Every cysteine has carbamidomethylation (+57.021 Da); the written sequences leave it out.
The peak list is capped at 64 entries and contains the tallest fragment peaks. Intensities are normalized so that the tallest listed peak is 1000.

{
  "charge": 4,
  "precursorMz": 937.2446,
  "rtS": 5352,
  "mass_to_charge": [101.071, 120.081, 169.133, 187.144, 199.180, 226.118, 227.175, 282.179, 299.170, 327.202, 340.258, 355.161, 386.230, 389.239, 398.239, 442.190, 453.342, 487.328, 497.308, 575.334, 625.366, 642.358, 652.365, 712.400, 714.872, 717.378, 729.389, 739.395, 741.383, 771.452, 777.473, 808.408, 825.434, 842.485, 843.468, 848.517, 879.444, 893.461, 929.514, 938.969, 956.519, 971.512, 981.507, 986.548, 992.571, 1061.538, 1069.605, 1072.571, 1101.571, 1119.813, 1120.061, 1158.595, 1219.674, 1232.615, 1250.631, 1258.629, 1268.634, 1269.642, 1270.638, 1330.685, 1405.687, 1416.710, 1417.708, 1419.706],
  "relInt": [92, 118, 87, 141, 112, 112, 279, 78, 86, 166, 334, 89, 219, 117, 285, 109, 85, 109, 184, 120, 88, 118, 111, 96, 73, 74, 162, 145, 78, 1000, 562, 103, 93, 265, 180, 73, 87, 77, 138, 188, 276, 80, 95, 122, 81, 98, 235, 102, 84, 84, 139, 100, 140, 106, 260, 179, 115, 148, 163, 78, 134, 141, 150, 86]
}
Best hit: VVQAVQSMLLPQEGSLSIHTSLPATGDGSAPVMAVVR
Reliability: 90%
Modified residues: none
Calculated mass: 3744.9543 Da
Mass error: -1.3 ppm
Explained intensity: 42%
Taxon: Homo sapiens
Order not shown by the fragments: V1-Q3, M8-L9, P11-P23, A24-T25, P31-V32, M33-R37
Peak annotations: y7 (771.45); b4 (398.24); b9 (956.52); y8 (842.49); b10 (1069.61); y7^2 (386.23); b5 (497.31); b3 (327.20); y9 (929.51); y10 (986.55); y5 (575.33); internal PATGD (442.19); y12 (1158.60); b7 (712.40); y20-17^2 (981.51); b8-18 (825.43); imm Q (101.07); internal PQE (355.16); b6 (625.37); internal VQA (299.17); y11 (1101.57); internal LPA (282.18); y14 (1330.69)

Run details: Sample origin: Homo sapiens. The study asks which proteins lenalidomide targets for ubiquitination and degradation in myeloid cells relevant to del(5q) myelodysplastic syndrome. Triplex SILAC-labelled cells treated with DMSO or lenalidomide at several doses were mixed and analysed both after diGly (K-ε-GG) ubiquitin remnant enrichment and at the whole proteome level, each with two label-swapped replicates and basic reversed-phase fractionation. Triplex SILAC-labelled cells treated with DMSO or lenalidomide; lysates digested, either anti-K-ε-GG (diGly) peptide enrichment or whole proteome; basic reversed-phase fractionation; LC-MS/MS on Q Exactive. Sample details: extract: whole proteome; method: triplex SILAC (light/medium/heavy), basic reversed-phase fractionation, Q Exactive; silac mix: light lenalidomide 1 uM, medium lenalidomide 10 uM, heavy DMSO; fraction: 07. The proteins underwent trypsin digestion. The peptide ions were fragmented by HCD.